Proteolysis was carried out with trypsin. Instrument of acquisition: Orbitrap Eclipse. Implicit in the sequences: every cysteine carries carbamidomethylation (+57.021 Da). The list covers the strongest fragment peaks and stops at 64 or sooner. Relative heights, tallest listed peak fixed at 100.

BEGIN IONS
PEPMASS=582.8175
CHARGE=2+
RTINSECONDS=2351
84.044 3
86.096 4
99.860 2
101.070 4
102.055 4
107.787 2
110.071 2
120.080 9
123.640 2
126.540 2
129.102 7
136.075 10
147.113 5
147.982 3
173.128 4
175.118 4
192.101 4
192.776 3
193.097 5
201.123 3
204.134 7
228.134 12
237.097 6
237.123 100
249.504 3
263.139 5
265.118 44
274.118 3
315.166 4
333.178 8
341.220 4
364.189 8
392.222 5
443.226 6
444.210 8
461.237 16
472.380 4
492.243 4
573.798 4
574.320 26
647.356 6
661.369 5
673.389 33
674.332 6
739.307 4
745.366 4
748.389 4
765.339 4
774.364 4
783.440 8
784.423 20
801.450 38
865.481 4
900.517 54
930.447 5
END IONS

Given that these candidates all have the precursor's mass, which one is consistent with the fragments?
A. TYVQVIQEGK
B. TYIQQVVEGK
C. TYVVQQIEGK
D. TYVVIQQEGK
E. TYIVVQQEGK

Choice A, TYVQVIQEGK. Matched b and y ion counts: 11 for A, 5 for B, 8 for C, 8 for D and 6 for E.

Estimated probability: 99%
Fragment ions:
- imm(E-H2O), 84.044
- imm(L/I), 86.096
- imm(Q), 101.070
- imm(E), 102.055
- y(1)-H2O, 129.102
- imm(Y), 136.075
- y(1), 147.113
- y(2), 204.134
- internal VQ, 228.134
- a(2), 237.123
- internal YV, 263.139
- b(2), 265.118
- y(3)-H2O, 315.166
- y(3), 333.178
- internal QVI, 341.220
- b(3), 364.189
- y(7)-H2O++, 392.222
- y(4)-H2O, 443.226
- y(4)-NH3, 444.210
- y(4), 461.237
- b(4), 492.243
- y(5), 574.320
- y(6), 673.389
- y(7)-H2O, 783.440
- y(7)-NH3, 784.423
- y(7), 801.450
- y(8), 900.517